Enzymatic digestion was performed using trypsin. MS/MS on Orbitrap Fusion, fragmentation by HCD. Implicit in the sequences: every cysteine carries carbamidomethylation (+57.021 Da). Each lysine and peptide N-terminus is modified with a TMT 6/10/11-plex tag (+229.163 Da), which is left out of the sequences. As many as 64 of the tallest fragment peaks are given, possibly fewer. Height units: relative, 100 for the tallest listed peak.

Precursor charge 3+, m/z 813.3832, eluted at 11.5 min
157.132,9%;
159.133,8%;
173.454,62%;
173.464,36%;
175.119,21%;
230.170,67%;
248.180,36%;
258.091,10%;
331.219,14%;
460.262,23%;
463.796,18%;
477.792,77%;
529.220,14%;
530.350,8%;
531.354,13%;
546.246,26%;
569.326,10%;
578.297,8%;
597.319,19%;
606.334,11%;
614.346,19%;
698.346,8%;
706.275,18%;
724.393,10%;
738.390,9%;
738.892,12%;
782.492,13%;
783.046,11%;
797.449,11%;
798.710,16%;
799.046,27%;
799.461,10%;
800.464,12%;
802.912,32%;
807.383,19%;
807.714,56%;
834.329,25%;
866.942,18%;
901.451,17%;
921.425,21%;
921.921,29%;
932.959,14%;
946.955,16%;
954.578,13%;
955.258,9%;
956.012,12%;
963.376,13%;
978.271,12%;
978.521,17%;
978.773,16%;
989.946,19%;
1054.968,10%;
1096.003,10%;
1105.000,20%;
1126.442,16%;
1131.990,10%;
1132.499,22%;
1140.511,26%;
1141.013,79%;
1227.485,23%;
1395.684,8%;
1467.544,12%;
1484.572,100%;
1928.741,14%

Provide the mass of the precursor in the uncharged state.
2437.128 Da, where the mass equals 3 times (m/z − 1.00728).

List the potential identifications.
TEHKPCTYQ(deam)QCPCNR
Chance of being right: 98%

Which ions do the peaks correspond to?
175.119 is y1, 546.246 is y4, 706.275 is y5, 834.329 is y6, 963.376 is y7, 1126.442 is y8, 1227.485 is y9, 1484.572 is y11, 921.425 is y12++, 989.946 is y13++, 331.219 is b1, 460.262 is b2, 597.319 is b3, 954.578 is b4, 477.792 is b4++, 606.334 is b6++, 738.390 is b8++, 802.912 is b9++, 866.942 is b10++, 946.955 is b11++, 529.220 is y4-NH3, 1467.544 is y11-NH3, 569.326 is a3, 807.383 is p-H2O+++, 807.714 is p-NH3+++, 258.091 is internal-PC, 230.170 is whole tag, 738.892 is b8++ M+1, 921.921 is y12++ M+1

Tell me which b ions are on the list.
b1, b2, b3, b4, b6, b8, b9, b10 and b11.

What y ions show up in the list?
y1, y4, y5, y6, y7, y8, y9, y11, y12 and y13.

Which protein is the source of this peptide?
Protein MENT (MENT, Q9BUN1), residues 243 to 257.

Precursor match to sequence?
-2.7 ppm, based on a calculated m/z of 813.3854.